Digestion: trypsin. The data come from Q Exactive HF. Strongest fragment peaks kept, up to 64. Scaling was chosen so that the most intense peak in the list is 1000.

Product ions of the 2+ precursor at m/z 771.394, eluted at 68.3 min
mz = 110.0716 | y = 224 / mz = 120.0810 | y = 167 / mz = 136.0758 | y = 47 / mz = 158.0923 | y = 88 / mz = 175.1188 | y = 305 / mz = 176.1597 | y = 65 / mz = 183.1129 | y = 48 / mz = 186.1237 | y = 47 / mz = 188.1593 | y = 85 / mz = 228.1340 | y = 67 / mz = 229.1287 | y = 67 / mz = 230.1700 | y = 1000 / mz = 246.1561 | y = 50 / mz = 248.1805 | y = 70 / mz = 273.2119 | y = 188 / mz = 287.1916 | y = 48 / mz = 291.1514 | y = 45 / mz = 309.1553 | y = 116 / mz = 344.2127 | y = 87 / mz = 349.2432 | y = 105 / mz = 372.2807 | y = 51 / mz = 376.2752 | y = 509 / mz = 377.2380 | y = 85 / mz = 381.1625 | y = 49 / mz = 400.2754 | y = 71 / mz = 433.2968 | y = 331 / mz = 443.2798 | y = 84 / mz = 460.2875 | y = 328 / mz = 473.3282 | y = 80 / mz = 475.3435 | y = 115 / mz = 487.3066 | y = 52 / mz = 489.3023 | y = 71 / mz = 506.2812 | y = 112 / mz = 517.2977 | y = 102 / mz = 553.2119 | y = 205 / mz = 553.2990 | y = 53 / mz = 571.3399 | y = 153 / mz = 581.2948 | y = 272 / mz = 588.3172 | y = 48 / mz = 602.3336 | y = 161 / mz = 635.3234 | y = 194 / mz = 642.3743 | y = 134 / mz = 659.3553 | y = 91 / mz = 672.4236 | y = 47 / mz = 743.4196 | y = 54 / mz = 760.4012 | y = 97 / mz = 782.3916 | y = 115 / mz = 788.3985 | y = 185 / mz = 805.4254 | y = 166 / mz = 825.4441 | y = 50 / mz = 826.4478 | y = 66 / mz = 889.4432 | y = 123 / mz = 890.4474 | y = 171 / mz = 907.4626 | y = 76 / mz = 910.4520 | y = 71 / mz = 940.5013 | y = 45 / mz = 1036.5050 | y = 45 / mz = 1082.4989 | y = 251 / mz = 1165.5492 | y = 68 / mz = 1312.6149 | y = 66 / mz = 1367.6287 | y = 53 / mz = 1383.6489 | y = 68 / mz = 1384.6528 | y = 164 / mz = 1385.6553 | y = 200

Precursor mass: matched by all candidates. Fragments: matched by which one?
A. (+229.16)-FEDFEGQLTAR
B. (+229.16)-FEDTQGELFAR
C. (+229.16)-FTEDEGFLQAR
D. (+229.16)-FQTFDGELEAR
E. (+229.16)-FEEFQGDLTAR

E, which is (+229.16)-FEEFQGDLTAR. Matched fragment ions of the b and y series: 8 for A, 6 for B, 5 for C, 4 for D and 13 for E.

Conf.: high, 99%
Labelled peaks: y1 175.1188 | y2 246.1561 | y4 460.2875 | y7 760.4012 | y8 907.4626 | y9 1036.5050 | y10 1165.5492 | b1 377.2380 | b2 506.2812 | b3 635.3234 | b4 782.3916 | b5 910.4520 | b7 1082.4989 | y1-NH3 158.0923 | y2-NH3 229.1287 | a1 349.2432 | immonium F 120.0810 | intact tag 230.1700